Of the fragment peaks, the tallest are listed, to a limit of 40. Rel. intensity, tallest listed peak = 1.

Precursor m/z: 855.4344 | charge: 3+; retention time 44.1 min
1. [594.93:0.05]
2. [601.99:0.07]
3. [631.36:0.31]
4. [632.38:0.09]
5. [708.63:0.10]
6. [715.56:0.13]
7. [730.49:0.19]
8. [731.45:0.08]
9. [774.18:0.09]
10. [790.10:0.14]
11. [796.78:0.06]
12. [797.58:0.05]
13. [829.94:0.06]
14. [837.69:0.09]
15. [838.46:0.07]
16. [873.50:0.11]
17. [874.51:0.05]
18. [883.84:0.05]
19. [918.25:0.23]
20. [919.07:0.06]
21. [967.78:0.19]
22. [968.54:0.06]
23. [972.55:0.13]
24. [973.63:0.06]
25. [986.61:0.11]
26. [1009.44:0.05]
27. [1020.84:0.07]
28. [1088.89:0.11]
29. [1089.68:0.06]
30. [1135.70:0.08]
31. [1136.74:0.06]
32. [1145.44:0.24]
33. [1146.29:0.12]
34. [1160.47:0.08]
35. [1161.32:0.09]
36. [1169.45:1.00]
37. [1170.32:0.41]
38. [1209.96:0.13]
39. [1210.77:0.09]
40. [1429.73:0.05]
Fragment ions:
y5 631.36
y6 +V 730.49
y8 +LE 972.55
y9 +Y 1135.70
y16^2 1020.84
y19^2 +PTV 1169.45
b9 1009.44
b12 +E[Methyl]NY 1429.73
b12^2 715.56
b13^2 +Y 796.78
b15^2 +LE 918.25
b16^2 +V 967.78
b18^2 +NQ 1088.89
b19^2 +L 1145.44
b20^2 +E 1209.96
y19-H2O^2 or y19-NH3^2 1160.47
y5+i 632.38
y6+i 731.45
y8+i 973.63
y9+i 1136.74
Call: NIPTVNE[Methyl]NLE[Methyl]NYYLEVNQLEK [0.35]
Neutral mass: 2563.281 Da

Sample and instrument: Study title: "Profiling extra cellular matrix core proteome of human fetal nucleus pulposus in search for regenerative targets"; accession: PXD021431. The analysed material came from Homo sapiens. Conditions of this sample: material: nucleus pulposus tissue; extract: total protein (RIPA and 2% SDS), SDS-PAGE pre-fractionated. The digest was prepared with trypsin. Measured on LTQ Orbitrap Velos (CID). Fragment masses are of low resolution, good to about 0.5 m/z.